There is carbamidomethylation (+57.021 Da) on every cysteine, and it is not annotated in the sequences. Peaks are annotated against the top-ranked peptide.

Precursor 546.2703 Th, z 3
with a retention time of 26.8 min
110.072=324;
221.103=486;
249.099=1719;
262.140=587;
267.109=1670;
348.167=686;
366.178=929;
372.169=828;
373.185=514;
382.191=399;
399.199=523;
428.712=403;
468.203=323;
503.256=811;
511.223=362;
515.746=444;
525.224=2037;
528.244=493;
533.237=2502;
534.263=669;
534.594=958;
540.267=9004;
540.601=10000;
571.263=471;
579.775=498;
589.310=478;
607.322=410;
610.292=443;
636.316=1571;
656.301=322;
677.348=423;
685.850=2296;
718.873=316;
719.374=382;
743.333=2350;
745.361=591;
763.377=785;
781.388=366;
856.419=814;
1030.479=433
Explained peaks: 262.140 y2 +KD; 399.199 y3 +H; 528.244 y4 +E; 656.301 y5 +Q; 743.333 y6 +S; 372.169 y6²⁺; 856.419 y7 +L; 428.712 y7²⁺; 1030.479 y9 +SS; 515.746 y9²⁺; 579.775 y10²⁺ +Q; 636.316 y11²⁺ +L; 685.850 y12²⁺ +V; 503.256 y13³⁺ +H; 267.109 b2 +EH; 366.178 b3 +V; 607.322 b5 +LQ; 781.388 b7 +SS; 571.263 y10-NH3²⁺; 249.099 b2-H2O; 348.167 b3-H2O; 589.310 b5-H2O; 763.377 b7-H2O; 382.191 b7-H2O²⁺; 540.267 prec-H2O³⁺; 110.072 immonium H; 540.601 prec-H2O³⁺ M+1
Top candidate: EHVLQSSLSQEHKD [0.99]
Elemental formula: C68H109N21O26
Calculated monoisotopic mass: 1635.7853 Da
Error: +2.3 ppm
Share of listed intensity explained: 80%
Observed mass: 1635.789 Da
Residues whose order the peaks leave open: K13-D14

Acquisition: organism=Homo sapiens. Fragmented by HCD.